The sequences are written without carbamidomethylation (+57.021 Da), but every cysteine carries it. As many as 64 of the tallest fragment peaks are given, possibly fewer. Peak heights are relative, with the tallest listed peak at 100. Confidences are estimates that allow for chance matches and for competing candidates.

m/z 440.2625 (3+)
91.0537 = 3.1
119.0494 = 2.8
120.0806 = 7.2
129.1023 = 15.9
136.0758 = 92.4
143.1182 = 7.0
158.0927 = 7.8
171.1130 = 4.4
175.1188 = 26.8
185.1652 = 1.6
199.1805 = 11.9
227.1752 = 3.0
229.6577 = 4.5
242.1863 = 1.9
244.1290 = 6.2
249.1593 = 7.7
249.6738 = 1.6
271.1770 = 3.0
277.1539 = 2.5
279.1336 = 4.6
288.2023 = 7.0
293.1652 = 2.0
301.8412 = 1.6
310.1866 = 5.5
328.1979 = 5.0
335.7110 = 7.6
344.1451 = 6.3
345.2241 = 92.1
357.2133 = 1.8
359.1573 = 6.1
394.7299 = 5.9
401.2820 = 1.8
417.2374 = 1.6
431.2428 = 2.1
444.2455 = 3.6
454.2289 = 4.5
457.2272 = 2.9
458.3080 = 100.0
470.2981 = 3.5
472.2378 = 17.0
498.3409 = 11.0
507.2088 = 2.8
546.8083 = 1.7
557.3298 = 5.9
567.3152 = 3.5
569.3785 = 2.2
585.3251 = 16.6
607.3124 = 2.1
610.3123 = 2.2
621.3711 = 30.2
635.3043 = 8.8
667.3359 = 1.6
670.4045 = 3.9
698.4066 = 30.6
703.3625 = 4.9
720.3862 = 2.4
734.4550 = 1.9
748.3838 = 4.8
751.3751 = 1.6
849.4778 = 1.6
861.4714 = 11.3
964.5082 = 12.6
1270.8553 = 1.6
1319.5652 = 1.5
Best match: LLKDDLYLGLR (0.99)
Modified residues: none | Calculated mass: 1317.7656 Da | Precursor mass error: +0.0 ppm | Matched intensity: 82% | Bond coverage: 9 of 10 | Protein: Malic enzyme (SMACR_00563, A0A8S9A138) | Organism: Sordaria macrospora | Precursor neutral mass: 1317.766 Da | Residues the ladder does not order: none
Marked peaks:
- y1 +R, 175.12
- y2 +L, 288.20
- y3 +G, 345.22
- y4 +L, 458.31
- y4++, 229.66
- y5 +Y, 621.37
- y6 +L, 734.46
- y7 +D, 849.48
- y8 +D, 964.51
- y9++ +K, 546.81
- b2 +LL, 227.18
- b4 +KD, 470.30
- b5 +D, 585.33
- b5++, 293.17
- b6 +L, 698.41
- b7 +Y, 861.47
- b7++, 431.24
- y1-NH3, 158.09
- y2-NH3, 271.18
- y3-NH3, 328.20
- b5-H2O, 567.32
- a2, 199.18
- a5, 557.33
- int. LG-CO, 143.12
- int. LG, 171.11
- int. LK, 242.19
- int. KD, 244.13
- int. LY-CO, 249.16
- int. LY, 277.15
- int. DDL, 344.15
- int. LKD, 357.21
- int. KDD, 359.16
- int. LKDD, 472.24
- int. DDLY, 507.21
- imm Y, 136.08

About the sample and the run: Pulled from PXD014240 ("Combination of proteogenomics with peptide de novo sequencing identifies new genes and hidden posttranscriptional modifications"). The biological material was derived from Sordaria macrospora. Sample conditions: strain: R19027 (wild type); genotype: wild type; genome: PRJNA391581; material: mycelium; time: 7 days; medium: BMM liquid medium; method: trypsin digestion, pH 8. Digest: trypsin.